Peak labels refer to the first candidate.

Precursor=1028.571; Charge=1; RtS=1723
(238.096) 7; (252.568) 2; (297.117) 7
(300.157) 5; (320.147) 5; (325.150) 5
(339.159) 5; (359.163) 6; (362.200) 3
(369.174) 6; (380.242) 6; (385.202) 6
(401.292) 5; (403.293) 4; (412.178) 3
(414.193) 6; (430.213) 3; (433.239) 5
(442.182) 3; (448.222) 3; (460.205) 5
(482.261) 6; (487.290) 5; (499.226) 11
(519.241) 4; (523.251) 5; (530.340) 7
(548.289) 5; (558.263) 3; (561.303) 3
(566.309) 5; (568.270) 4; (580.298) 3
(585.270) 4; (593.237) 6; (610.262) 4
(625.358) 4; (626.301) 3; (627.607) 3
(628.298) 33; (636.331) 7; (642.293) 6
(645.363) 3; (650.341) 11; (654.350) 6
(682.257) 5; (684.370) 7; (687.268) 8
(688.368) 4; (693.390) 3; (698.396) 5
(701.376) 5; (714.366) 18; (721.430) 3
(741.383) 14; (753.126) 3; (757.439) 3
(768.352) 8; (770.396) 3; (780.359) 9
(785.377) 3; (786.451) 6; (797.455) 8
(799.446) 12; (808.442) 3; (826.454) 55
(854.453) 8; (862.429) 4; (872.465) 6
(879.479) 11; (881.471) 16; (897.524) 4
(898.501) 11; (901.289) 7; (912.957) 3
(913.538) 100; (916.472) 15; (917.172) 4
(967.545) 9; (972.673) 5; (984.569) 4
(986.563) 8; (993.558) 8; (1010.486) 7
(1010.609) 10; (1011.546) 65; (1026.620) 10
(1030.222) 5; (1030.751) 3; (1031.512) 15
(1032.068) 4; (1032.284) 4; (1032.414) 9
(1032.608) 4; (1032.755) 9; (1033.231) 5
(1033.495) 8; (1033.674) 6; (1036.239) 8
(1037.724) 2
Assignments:
401.292  y3 +ILR
530.340  y4 +E
701.376  y6 +GN
913.538  y8 +VI
385.202  b4
628.298  b6 +NE
741.383  b7 +I
854.453  b8 +L
684.370  y6-NH3
797.455  y7-NH3
610.262  b6-H2O
826.454  a8
1011.546  precursor-NH3
414.193  internal IGNE
Call: DVIGNEILR (confidence 98%)
Modified residues: none
Formula: C44H77N13O15
Calculated mass: 1027.5662 Da
Matched intensity: 39%
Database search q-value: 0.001
Neutral mass: 1027.564 Da
Residues whose order the peaks leave open: V2-I3

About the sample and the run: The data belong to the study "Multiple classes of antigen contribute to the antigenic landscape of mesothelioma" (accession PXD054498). The sample under study is from Homo sapiens. Recorded for this sample: material: pleural effusion cells; clinical group: epithelioid malignant pleural mesothelioma; extract: HLA class I peptides (W6/32 immunoprecipitation). Enzyme: none (no digestion step). The instrument in this experiment was Bruker Daltonics timsTOF series.